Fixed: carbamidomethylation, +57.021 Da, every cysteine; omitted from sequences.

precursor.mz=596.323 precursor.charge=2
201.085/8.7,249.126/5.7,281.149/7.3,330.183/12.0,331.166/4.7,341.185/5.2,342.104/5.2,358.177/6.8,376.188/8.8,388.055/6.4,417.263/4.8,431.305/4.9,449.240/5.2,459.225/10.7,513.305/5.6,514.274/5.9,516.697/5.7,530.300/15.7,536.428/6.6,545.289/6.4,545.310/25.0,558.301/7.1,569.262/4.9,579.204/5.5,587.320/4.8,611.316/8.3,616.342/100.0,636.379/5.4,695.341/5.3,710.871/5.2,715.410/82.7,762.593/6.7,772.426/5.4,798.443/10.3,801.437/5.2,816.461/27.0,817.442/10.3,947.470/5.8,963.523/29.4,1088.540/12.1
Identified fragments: 545.31 [y5], 616.34 [y6], 715.41 [y7], 816.46 [y8], 963.52 [y9], 376.19 [b3], 798.44 [y8-H2O], 530.30 [y10-NH3++], 358.18 [b3-H2O], 459.23 [b4-H2O], 558.30 [b5-H2O], 587.32 [p-H2O++], 249.13 [int FT]
Candidate: DIFTVAEALGR (0.99)
Modified residues: none
Bond coverage: 5 of 10
Source protein: Tryptophan synthase beta chain (trpB, P12290)
Measured neutral mass: 1190.631 Da
Order not fixed by the main ion series: D1-I2, E7-R11

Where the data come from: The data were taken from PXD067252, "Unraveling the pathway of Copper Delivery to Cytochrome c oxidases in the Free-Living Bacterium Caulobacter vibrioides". Sample species: Caulobacter vibrioides NA1000. The proteins had been digested by trypsin. Instrument: timsTOF Pro.